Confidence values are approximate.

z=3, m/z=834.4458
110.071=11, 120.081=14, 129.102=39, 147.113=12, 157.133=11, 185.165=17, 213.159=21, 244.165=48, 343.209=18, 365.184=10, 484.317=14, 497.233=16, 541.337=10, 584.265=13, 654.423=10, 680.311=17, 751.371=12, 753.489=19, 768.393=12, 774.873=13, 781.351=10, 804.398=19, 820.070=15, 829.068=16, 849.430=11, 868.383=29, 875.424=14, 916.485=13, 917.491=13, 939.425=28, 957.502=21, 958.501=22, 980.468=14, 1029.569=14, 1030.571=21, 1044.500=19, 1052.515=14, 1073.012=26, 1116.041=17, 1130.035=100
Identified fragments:
129.102: y1-H2O+
868.383: y7+
939.425: y8+
213.159: b2+
753.489: b8+
680.311: y5+
185.165: a2+
497.233: internal PLGND
1052.515: y9+
484.317: b5+
875.424: y8-CH4SO+
774.873: y14++
584.265: y10++
147.113: y1+
781.351: y6+
365.184: y3+
654.423: b7+
Likeliest peptide: IVITGIGVISPLGNDLASTWEAM(+15.99)K
Chance of being right: 99%
Formula: C112H185N27O35S | Monoisotopic mass: 2500.3247 Da | Error: -3.7 ppm | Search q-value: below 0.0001 | Protein match: 3-oxoacyl-[acyl-carrier-protein] synthase 2 (Amuc_1327, B2UKM8) | Location: 6-29 | Protein's organism: Akkermansia muciniphila | Precursor neutral mass: 2500.316 Da

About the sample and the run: The specimen is from Akkermansia muciniphila ATCC BAA-835. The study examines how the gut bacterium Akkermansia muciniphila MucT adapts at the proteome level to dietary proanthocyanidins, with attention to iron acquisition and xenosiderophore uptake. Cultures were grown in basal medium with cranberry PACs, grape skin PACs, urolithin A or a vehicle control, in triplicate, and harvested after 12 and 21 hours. Sample conditions: strain: MucT (ATCC BAA-835); material: cells; medium: basal medium; treatment: vehicle control; time: 21 h. Protease for the digest: trypsin. Fragmentation by HCD; spectra measured on Orbitrap Exploris 480.